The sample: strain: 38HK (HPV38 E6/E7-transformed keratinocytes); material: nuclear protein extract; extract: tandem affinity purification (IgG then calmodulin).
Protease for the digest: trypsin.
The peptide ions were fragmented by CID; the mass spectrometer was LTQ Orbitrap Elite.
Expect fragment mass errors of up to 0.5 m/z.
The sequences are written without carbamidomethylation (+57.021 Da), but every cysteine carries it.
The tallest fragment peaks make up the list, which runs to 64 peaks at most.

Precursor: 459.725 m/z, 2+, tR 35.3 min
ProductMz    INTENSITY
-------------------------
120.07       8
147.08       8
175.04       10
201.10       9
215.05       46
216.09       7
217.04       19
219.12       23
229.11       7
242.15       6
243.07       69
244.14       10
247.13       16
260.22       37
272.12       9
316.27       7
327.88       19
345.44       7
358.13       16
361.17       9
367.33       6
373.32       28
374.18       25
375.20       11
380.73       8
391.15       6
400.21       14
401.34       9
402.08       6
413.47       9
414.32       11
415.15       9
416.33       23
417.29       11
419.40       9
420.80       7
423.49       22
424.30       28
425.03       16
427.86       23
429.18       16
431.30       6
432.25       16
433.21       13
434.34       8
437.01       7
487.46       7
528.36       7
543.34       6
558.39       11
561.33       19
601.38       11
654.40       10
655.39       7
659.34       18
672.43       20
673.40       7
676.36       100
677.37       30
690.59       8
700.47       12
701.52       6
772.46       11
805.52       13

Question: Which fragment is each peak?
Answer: y1 = 147.08 | a2 = 215.05 | y2-18 = 242.15 | b2 = 243.07 | y2 = 260.22 | b3 = 358.13 | y5-18 = 543.34 | y5 = 561.33 | b6 = 659.34 | y6 = 676.36 | y6 13C = 677.37 | b7 = 772.46 | y7 = 805.52

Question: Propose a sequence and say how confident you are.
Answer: IEDGEDLK (secure, 98%)